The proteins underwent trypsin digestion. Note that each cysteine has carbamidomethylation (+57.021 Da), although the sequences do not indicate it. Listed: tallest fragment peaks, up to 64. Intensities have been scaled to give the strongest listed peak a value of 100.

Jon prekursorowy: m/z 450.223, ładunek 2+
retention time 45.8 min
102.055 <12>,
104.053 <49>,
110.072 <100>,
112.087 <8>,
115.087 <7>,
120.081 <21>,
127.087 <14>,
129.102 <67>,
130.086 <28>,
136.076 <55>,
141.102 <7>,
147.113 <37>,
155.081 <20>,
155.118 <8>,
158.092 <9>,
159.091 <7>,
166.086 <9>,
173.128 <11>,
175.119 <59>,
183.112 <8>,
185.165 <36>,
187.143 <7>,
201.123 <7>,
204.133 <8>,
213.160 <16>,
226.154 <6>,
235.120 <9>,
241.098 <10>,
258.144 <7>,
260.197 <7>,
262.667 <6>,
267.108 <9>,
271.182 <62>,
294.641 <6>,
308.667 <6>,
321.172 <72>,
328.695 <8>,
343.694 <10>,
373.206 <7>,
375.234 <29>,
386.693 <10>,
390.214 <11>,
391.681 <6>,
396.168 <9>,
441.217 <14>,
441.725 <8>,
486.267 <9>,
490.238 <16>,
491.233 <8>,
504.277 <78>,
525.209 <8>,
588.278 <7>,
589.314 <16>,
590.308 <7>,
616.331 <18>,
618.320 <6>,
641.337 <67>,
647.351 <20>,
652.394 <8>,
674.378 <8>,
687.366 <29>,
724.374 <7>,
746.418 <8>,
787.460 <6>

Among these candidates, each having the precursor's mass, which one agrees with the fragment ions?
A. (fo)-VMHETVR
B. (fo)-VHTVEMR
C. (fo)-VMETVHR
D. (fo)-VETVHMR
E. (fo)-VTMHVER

Option A, (fo)-VMHETVR.

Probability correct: 0.85
Matched peaks: 102.055 = E immonium | 104.053 = M immonium | 110.072 = H immonium | 112.087 = R-NH3 immonium | 158.092 = y1-NH3 | 173.128 = int. TV-CO | 175.119 = y1 | 183.112 = int. TV-H2O | 201.123 = int. TV | 241.098 = b2-H2O | 267.108 = int. HE | 321.172 = y5++ | 375.234 = y3 | 386.693 = y6++ | 396.168 = b3 | 441.217 = precursor-H2O++ | 486.267 = y4-H2O | 504.277 = y4 | 525.209 = b4 | 641.337 = y5